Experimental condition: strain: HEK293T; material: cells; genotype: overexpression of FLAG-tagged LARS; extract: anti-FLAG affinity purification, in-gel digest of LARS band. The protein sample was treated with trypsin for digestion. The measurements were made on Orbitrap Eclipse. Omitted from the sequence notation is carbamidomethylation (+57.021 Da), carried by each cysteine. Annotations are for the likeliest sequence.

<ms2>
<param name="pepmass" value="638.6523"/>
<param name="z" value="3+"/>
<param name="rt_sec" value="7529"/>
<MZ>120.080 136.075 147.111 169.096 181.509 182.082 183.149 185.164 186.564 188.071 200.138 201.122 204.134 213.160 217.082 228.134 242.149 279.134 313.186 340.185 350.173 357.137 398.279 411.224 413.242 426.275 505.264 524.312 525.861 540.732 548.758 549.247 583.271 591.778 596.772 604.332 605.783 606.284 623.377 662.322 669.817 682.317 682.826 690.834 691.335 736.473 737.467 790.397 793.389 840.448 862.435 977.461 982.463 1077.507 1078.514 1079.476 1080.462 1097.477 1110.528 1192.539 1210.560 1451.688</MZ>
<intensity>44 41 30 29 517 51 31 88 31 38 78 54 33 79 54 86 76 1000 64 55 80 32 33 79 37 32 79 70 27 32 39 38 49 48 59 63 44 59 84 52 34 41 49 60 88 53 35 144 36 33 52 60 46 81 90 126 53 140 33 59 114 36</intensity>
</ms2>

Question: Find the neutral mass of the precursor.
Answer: Computed: 1912.935 Da. Method: (m/z − 1.00728) × 3.

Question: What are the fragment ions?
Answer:
- 182.082: y1 +Y
- 279.134: y2 +P
- 350.173: y3 +A
- 228.134: b2 +NL
- 1097.477: b10
- 549.247: b10++
- 1210.560: b11 +I
- 605.783: b11++
- 662.322: b12++ +L
- 690.834: b13++ +G
- 1451.688: b14 +A
- 1079.476: b10-H2O
- 1080.462: b10-NH3
- 540.732: b10-NH3++
- 1192.539: b11-H2O
- 596.772: b11-H2O++
- 682.317: b13-NH3++
- 200.138: a2
- 169.096: internal-AP
- 201.122: internal-SI
- 242.149: internal-LGA
- 313.186: internal-GALA
- 136.075: imm(Y)
- 606.284: b11++ M+1
- 691.335: b13++ M+1

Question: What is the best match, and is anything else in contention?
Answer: NLNPHSTMDSILGALAPY
P(correct): 99%

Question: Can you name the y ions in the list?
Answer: y1, y2 and y3.

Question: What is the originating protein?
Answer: RNA-binding protein 10 (RBM10, P98175), residues 306 to 323.